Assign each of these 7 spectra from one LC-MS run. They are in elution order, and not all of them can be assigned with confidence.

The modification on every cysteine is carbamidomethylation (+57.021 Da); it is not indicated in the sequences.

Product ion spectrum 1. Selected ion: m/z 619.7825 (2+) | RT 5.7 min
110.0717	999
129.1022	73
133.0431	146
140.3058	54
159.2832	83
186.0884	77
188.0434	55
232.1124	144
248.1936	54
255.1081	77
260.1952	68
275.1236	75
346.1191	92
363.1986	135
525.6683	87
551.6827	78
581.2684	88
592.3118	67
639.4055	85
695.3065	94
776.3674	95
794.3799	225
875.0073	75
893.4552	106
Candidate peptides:
1. ESEKSCEEIK | low
Fragment annotation: 260.1952 y2 | 893.4552 y7 | 346.1191 b3 | 129.1022 y1-H2O | 133.0431 imm C(cam)

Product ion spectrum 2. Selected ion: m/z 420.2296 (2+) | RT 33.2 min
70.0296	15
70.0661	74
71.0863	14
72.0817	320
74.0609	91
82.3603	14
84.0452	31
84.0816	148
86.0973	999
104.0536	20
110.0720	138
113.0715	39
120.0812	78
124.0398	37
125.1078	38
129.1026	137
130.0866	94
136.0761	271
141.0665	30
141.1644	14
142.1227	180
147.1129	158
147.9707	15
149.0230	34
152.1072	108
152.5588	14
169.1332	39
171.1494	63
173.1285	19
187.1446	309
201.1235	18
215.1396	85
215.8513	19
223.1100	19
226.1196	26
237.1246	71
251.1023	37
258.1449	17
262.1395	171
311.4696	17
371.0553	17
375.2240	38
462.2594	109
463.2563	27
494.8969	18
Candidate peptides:
1. LTYSLDK | moderate
Fragment annotation: 147.1129 y1 | 262.1395 y2 | 375.2240 y3 | 462.2594 y4 | 215.1396 b2 | 129.1026 y1-H2O | 130.0866 y1-NH3 | 187.1446 a2 | 173.1285 int. SL-CO | 201.1235 int. SL | 223.1100 int. YS-CO | 251.1023 int. YS | 74.0609 imm T | 84.0816 imm K-NH3 | 86.0973 imm L/I | 136.0761 imm Y

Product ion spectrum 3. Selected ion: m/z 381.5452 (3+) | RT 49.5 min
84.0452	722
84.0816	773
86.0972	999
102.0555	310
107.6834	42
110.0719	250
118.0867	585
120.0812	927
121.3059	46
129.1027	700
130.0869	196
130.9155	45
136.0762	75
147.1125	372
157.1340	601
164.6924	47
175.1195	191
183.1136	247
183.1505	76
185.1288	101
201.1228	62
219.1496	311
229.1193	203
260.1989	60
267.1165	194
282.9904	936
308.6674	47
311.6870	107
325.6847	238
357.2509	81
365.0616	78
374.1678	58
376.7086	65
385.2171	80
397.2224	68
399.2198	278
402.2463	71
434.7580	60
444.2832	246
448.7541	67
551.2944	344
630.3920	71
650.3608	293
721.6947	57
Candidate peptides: none found

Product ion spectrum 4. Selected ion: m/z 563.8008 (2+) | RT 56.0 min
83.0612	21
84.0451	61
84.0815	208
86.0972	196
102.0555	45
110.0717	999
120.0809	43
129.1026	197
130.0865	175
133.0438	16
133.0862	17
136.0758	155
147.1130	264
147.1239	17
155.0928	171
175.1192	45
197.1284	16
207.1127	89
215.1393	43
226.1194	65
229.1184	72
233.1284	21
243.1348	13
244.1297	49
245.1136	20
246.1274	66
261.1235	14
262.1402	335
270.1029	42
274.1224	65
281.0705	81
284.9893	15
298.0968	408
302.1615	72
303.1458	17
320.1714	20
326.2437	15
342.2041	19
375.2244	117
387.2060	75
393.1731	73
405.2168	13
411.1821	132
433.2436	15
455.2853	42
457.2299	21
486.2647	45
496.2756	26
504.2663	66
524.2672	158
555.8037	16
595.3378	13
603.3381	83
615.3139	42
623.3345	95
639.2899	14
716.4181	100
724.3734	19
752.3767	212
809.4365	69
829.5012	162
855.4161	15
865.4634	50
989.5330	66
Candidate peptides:
1. [-17.0265]-QADEIIVLDK | very low
2. [-17.0265]-QADIEIVLDK | very low
These differ by one swap of neighbours.
Fragment annotation, taking the likeliest candidate: 147.1130 y1 | 262.1402 y2 | 375.2244 y3 | 829.5012 y7 | 752.3767 b7 | 865.4634 b8 | 129.1026 y1-H2O | 130.0865 y1-NH3 | 244.1297 y2-H2O | 245.1136 y2-NH3 | 84.0451 a1 | 326.2437 int. IIV | 455.2853 int. EIIV | 84.0815 imm K-NH3 | 86.0972 imm L/I | 102.0555 imm E

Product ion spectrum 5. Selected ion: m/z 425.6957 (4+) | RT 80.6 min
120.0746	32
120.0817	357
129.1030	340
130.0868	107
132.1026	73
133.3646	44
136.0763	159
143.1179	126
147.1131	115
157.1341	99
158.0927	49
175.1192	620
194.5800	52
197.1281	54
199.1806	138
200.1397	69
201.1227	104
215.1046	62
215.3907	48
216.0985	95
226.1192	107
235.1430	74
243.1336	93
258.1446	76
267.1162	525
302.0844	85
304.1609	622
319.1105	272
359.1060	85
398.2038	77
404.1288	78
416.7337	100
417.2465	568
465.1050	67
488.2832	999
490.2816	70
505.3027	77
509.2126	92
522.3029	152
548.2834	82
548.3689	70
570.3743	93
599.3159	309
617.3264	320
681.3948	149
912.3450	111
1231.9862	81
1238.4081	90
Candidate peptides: not identified

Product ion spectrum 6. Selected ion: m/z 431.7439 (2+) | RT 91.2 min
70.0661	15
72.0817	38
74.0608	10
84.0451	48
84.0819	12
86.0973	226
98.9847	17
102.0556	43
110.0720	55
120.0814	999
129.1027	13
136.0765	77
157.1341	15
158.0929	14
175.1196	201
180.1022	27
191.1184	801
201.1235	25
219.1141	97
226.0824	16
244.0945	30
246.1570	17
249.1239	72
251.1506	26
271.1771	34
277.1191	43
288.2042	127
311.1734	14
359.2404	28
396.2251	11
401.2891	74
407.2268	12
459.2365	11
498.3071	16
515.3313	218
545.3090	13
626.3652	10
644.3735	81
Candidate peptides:
1. AFENIIR | very high
Fragment annotation: 175.1196 y1 | 288.2042 y2 | 401.2891 y3 | 515.3313 y4 | 644.3735 y5 | 396.2251 y6^2 | 219.1141 b2 | 158.0929 y1-NH3 | 271.1771 y2-NH3 | 498.3071 y4-NH3 | 626.3652 y5-H2O | 191.1184 a2 | 226.0824 int. EN-H2O | 244.0945 int. EN | 249.1239 int. FE-CO | 277.1191 int. FE | 84.0451 imm E-H2O | 86.0973 imm L/I | 102.0556 imm E | 120.0814 imm F

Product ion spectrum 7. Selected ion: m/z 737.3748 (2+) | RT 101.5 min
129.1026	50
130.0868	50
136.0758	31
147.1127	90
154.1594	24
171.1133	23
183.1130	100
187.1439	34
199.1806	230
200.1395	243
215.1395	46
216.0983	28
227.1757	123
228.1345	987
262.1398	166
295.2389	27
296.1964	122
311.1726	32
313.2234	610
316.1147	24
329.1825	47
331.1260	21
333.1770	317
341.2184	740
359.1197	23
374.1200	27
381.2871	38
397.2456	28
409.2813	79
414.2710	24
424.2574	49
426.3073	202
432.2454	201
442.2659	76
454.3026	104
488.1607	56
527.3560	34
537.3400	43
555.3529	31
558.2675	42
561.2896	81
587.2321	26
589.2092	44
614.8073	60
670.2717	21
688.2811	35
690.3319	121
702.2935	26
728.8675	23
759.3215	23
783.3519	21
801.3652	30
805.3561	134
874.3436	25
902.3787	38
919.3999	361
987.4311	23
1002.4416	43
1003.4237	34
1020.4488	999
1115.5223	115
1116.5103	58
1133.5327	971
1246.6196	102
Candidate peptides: no peptide assigned

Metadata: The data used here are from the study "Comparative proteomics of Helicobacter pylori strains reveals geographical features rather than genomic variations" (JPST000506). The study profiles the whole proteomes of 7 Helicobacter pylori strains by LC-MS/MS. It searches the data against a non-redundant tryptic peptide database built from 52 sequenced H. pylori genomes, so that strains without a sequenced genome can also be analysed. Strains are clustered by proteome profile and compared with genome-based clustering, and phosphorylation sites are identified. Experimental condition: organism: Helicobacter pylori. Digestion protease: trypsin.